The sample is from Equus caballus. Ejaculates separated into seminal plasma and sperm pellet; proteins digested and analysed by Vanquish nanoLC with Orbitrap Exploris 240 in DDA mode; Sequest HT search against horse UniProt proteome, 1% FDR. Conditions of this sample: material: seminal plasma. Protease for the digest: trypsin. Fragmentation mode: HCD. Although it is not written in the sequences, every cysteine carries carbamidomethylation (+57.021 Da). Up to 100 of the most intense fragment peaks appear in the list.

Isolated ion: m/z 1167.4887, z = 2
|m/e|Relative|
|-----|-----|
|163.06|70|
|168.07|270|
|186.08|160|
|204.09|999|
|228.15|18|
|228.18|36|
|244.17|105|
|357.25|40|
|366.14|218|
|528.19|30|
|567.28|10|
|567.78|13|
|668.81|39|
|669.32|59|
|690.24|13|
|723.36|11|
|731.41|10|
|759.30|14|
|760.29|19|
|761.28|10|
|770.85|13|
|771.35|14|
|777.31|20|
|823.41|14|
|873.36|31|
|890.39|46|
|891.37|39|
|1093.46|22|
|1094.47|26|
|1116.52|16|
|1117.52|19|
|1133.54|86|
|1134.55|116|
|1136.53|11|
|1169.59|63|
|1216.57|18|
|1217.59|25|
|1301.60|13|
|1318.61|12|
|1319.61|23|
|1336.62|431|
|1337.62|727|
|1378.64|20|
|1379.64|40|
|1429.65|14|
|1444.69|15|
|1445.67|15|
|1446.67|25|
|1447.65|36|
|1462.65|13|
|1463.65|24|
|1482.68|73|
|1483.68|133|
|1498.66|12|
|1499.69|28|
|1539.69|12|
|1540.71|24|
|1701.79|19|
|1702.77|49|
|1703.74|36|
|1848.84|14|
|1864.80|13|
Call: AGCN[Glycan:HexNAc2Hex4Fuc1]CTILPK
How sure: 90%
Calculated monoisotopic mass: 2332.9649 Da | Bond coverage: 3 of 9 | Protein: Metalloproteinase inhibitor 2 (A0A3Q2H3B8) | Residues: 137-146 | Observed mass: 2332.963 Da | Stretches of unproven order: A1-N4, C5-I7, P9-K10
Explained peaks:
168.07: HexNAc-2H2O oxonium
186.08: HexNAc-H2O oxonium
204.09: HexNAc oxonium
244.17: y2
357.25: y3
366.14: HexHexNAc oxonium
528.19: Hex2HexNAc oxonium
567.28: Y0²⁺
567.78: Y0²⁺ iso1
668.81: Y1²⁺
669.32: Y1²⁺ iso1
731.41: y6
759.30: b7-H2O
777.31: b7
873.36: b8-NH3
890.39: b8
1133.54: Y0
1134.55: Y0 iso1
1336.62: Y1
1482.68: Y1+Fuc
1539.69: Y2